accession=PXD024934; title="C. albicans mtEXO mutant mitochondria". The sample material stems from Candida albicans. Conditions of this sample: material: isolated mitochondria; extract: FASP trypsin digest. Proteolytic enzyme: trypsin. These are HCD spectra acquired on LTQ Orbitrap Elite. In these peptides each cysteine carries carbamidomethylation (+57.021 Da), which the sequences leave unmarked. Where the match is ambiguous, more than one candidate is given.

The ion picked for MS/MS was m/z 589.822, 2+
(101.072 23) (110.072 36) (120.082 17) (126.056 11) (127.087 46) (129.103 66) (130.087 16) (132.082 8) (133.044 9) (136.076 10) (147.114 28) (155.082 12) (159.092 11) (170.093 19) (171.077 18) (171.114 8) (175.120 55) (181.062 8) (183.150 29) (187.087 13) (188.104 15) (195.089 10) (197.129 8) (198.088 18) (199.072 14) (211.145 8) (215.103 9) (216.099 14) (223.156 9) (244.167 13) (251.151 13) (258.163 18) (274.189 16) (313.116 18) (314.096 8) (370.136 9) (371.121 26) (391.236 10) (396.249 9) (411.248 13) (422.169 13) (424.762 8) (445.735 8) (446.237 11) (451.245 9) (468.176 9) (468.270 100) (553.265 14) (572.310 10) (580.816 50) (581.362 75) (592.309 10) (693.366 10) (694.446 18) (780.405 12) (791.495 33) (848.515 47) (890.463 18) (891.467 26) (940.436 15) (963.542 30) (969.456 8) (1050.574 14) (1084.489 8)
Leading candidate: QSDGPIIGHVR
Certainty: almost certain, 99%
Alternatives: none in contention
Modified residues: none | Molecular formula: C50H83N17O16 | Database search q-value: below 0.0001 | Source protein: Coatomer subunit beta (SEC26, Q5A6M6) | Position in protein: 911-921 | Protein's organism: Candida albicans | Residues whose order the peaks leave open: none
Peak assignments: 101.07: a(1); 110.07: imm(H); 127.09: int GP-CO; 155.08: int GP; 171.11: int IG; 175.12: y(1); 183.15: int PI-CO; 188.10: a(2); 195.09: int GH; 198.09: b(2)-H2O; 199.07: b(2)-NH3; 211.15: int PI; 216.10: b(2); 274.19: y(2); 313.12: b(3)-H2O; 314.10: b(3)-NH3; 370.14: b(4)-H2O; 371.12: b(4)-NH3; 396.25: y(7)++; 411.25: y(3); 424.76: y(8)++; 451.25: y(4)-NH3; 468.18: b(5)-NH3; 468.27: y(4); 580.82: prec-H2O++; 693.37: b(7)-H2O; 694.45: y(6); 791.50: y(7); 848.52: y(8); 963.54: y(9); 1050.57: y(10)